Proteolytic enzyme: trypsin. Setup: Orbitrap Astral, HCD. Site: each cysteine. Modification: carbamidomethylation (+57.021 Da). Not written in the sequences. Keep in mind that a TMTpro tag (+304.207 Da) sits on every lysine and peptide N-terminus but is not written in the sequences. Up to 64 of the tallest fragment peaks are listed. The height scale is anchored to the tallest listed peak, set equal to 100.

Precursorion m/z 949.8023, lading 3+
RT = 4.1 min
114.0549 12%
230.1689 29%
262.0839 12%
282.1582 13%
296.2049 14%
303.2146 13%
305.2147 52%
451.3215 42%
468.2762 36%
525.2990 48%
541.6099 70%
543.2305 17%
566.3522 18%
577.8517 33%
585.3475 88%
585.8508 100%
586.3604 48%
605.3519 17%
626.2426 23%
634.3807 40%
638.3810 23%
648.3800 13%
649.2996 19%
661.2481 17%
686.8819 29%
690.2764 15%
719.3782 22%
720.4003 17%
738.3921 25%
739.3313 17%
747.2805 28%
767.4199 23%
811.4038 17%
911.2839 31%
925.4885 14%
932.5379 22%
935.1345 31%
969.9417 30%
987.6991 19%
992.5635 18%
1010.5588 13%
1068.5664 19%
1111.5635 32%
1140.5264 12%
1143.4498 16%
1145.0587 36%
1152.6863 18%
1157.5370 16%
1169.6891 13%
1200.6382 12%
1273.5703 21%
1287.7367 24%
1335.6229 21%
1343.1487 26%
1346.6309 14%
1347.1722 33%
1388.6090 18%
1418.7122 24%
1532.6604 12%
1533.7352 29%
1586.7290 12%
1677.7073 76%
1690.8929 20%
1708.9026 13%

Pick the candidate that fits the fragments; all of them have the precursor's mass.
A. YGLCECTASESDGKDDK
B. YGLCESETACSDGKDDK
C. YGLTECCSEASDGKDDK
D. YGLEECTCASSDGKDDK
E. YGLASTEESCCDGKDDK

Option D, YGLEECTCASSDGKDDK. b and y ions with a match: 9 for A, 8 for B, 8 for C, 11 for D and 7 for E.

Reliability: 98%
Assignments: tag ion = 305.2147 | y1 = 451.3215 | b1 = 468.2762 | b2 = 525.2990 | y2 = 566.3522 | y5++ = 585.8508 | int. DGK = 605.3519 | b3 = 638.3810 | y7++ = 686.8819 | b4 = 767.4199 | y5-H2O = 1152.6863 | b7 = 1157.5370 | b9 = 1388.6090 | b12 = 1677.7073